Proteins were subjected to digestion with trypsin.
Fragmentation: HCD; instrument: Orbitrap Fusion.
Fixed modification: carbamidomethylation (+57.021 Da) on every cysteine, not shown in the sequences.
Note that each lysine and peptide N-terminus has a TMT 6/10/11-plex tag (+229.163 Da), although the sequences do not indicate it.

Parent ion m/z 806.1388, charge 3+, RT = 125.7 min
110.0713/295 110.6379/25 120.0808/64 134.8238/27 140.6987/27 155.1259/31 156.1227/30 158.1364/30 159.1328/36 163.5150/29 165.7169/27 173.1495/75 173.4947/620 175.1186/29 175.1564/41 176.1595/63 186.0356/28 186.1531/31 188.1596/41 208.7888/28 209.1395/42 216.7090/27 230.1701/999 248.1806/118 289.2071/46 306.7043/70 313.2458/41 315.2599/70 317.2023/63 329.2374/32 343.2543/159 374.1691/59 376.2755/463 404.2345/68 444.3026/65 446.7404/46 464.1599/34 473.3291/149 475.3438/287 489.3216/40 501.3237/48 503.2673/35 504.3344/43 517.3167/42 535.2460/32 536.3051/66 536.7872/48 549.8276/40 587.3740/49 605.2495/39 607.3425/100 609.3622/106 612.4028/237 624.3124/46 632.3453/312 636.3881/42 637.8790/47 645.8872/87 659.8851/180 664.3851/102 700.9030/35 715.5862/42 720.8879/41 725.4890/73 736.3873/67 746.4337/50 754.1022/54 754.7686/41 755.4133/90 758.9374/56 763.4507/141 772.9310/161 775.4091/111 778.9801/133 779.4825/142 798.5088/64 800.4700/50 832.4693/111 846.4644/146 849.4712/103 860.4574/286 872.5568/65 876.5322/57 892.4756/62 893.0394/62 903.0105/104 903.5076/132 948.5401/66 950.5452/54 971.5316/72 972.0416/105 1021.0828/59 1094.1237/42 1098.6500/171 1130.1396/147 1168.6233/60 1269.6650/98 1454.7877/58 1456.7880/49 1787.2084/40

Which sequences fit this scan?
SSLDLDKTPEFLHVK - very high

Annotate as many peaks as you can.
y1 = 376.2755; y2 = 475.3438; y3 = 612.4028; y3^2+ = 306.7043; y4 = 725.4890; y5 = 872.5568; y7 = 1098.6500; y7^2+ = 549.8276; y9^2+ = 778.9801; y11^2+ = 893.0394; y12^2+ = 950.5452; b1 = 317.2023; b2 = 404.2345; b3 = 517.3167; b4 = 632.3453; b6 = 860.4574; b7^2+ = 609.3622; b8^2+ = 659.8851; b10^2+ = 772.9310; b11^2+ = 846.4644; b12^2+ = 903.0105; b13^2+ = 971.5316; b14^2+ = 1021.0828; a1 = 289.2071; a3 = 489.3216; parent-17^3+ = 800.4700; internal PEF = 374.1691; internal PEFLH = 624.3124; immonium H = 110.0713; immonium F = 120.0808; intact tag = 230.1701; y9^2+ 13C = 779.4825; b12^2+ 13C = 903.5076; b13^2+ 13C = 972.0416
Apparently also in the isolation window: LTGYVLEACK [z=2] - b2 = 444.3026; b3 = 501.3237; y2 = 536.3051; y3 = 607.3425; b4 = 664.3851; y4 = 736.3873; b5 = 763.4507; y5 = 849.4712; y6 = 948.5401; y8 = 1168.6233; y9 = 1269.6650